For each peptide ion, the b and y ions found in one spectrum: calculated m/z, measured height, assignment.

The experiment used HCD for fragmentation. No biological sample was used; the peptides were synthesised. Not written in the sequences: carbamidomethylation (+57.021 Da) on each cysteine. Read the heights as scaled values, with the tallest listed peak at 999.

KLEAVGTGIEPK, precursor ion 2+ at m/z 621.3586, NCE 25
147.113  27 "y1" / 242.186  193 "b2" /
244.166  999 "y2" / 371.229  139 "b3" /
373.208  69 "y3" / 442.266  120 "b4" /
486.292  18 "y4" / 499.779  10 "b10²⁺" /
541.334  290 "b5" / 543.314  69 "y5" /
548.306  13 "b11²⁺" / 557.311  13 "y11²⁺" /
598.356  41 "b6" / 644.361  82 "y6" /
699.404  47 "b7" / 701.383  575 "y7" /
756.425  34 "b8" / 800.451  257 "y8" /
869.509  112 "b9" / 871.488  333 "y9" /
998.552  767 "b10" / 1000.531  727 "y10" /
1095.604  14 "b11" / 1113.615  534 "y11"

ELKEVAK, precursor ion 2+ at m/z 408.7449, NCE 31
147.113  999 "y1" / 218.150  350 "y2" /
243.134  35 "b2" / 287.682  154 "y5²⁺" /
317.218  251 "y3" / 344.224  231 "y6²⁺" /
446.261  403 "y4" / 500.271  60 "b4" /
574.356  545 "y5" / 599.340  71 "b5" /
670.377  92 "b6" / 687.440  31 "y6"

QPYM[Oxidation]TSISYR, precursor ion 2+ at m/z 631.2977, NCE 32
175.119  225 "y1" / 226.119  9 "b2" /
338.182  117 "y2" / 389.182  33 "b3" /
425.214  563 "y3" / 518.742  41 "y8²⁺" /
538.298  249 "y4" / 567.268  99 "y9²⁺" /
625.330  766 "y5" / 726.378  999 "y6" /
873.413  203 "y7" / 1036.477  269 "y8"

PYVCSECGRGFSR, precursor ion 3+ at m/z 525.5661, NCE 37
175.119  315 "y1" / 261.123  340 "b2" /
262.151  27 "y2" / 340.185  36 "y6²⁺" /
360.192  27 "b3" / 409.219  42 "y3" /
420.201  208 "y7²⁺" / 466.241  156 "y4" /
484.722  36 "y8²⁺" / 528.238  203 "y9²⁺" /
608.253  722 "y10²⁺" / 657.788  999 "y11²⁺" /
739.319  849 "y12²⁺"

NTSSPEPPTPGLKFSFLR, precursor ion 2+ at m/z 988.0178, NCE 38
175.119  167 "y1" / 216.098  467 "b2" /
288.203  30 "y2" / 303.130  26 "b3" /
390.162  16 "b4" / 435.271  28 "y3" /
522.303  89 "y4" / 532.816  382 "y9²⁺" /
583.340  99 "y10²⁺" / 631.866  125 "y11²⁺" /
669.372  163 "y5" / 680.393  999 "y12²⁺" /
793.440  17 "y14²⁺" / 797.467  125 "y6" /
910.551  41 "y7" / 967.572  69 "y8" /
1064.625  694 "y9" / 1165.673  134 "y10" /
1262.726  358 "y11" / 1359.778  884 "y12" /
1488.821  59 "y13" / 1585.874  242 "y14" /
1672.906  18 "y15"

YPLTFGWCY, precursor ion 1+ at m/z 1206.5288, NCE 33
261.123  397 "b2" / 342.112  999 "y2" /
374.207  239 "b3" / 475.255  528 "b4" /
528.191  137 "y3" / 585.213  57 "y4" /
622.324  165 "b5" / 679.345  196 "b6" /
732.281  207 "y5" / 833.329  129 "y6" /
865.424  264 "b7" / 1025.455  189 "b8" /
1043.466  177 "y8"